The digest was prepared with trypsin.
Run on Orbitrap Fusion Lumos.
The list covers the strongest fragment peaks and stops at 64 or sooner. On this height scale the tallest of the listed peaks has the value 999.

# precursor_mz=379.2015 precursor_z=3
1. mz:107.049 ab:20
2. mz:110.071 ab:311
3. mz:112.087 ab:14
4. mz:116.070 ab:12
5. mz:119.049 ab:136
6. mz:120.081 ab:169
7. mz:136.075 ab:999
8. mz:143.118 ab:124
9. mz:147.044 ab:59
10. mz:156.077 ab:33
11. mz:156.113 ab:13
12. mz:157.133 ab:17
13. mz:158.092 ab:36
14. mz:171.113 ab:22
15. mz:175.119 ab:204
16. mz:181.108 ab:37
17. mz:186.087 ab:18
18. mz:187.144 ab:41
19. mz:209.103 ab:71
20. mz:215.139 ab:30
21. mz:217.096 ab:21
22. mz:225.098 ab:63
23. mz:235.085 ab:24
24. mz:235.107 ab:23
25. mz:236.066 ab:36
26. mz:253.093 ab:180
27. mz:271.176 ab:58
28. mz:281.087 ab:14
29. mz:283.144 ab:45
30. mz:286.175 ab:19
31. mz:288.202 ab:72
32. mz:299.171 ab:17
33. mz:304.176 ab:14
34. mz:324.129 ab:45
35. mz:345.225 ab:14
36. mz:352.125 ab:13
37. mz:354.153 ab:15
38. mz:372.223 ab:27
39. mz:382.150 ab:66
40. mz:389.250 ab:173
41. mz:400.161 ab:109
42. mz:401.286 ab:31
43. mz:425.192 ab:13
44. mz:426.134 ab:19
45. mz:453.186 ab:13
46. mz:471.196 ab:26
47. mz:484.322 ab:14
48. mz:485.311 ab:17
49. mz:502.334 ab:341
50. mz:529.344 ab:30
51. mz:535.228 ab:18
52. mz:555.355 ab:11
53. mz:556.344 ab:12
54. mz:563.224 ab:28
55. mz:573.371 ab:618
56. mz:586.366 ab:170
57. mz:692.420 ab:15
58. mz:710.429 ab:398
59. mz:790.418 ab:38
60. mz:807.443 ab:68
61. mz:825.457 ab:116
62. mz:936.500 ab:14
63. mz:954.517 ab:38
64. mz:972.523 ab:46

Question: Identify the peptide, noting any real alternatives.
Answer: YFDHALTLR (prob. 99%)

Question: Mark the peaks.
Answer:
y1 175.12
y2 288.20
y3 389.25
y4 502.33
y5 573.37
y6 710.43
y7 825.46
y8 972.52
b4 563.22
y1-17 158.09
y2-17 271.18
y3-17 372.22
y4-18 484.32
y4-17 485.31
y5-18 555.36
y5-17 556.34
y6-18 692.42
y7-18 807.44
y8-18 954.52
a2 283.14
a4 535.23
HA-28 internal 181.11
LT-28 internal 187.14
HA internal 209.10
LT internal 215.14
DH-28 internal 225.10
DH internal 253.09
ALT internal 286.18
DHA internal 324.13
FDH internal 400.16
FDHA internal 471.20
immonium H 110.07
immonium R-17 112.09
immonium F 120.08
immonium Y 136.08

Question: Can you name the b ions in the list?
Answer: b4.

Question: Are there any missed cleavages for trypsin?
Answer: None present.

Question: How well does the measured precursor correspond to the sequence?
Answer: That is an error of +0.4 ppm, since the calculated m/z is 379.2013.